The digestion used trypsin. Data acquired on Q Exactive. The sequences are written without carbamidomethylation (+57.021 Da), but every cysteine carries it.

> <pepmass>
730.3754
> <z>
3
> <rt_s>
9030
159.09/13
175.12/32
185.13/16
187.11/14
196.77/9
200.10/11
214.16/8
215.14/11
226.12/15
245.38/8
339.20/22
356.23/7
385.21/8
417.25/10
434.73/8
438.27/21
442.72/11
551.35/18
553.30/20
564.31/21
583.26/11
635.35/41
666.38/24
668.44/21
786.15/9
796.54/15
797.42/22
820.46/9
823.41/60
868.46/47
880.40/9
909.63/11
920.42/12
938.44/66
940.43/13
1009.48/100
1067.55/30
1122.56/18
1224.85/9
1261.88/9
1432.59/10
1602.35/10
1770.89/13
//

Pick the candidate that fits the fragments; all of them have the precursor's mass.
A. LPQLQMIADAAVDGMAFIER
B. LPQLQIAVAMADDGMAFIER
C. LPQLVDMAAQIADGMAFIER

Best fit: C

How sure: 98%
Peak labels: 175.12: y1; 417.25: y3; 564.31: y4; 635.35: y5; 823.41: y7; 938.44: y8; 1009.48: y9; 1122.56: y10; 339.20: b3; 551.35: b5; 666.38: b6; 797.42: b7; 868.46: b8; 1067.55: b10; 920.42: y8-H2O; 185.13: int(IA); 200.10: int(AQ); 226.12: int(PQ); 438.27: int(PQLV); 553.30: int(PQLVD)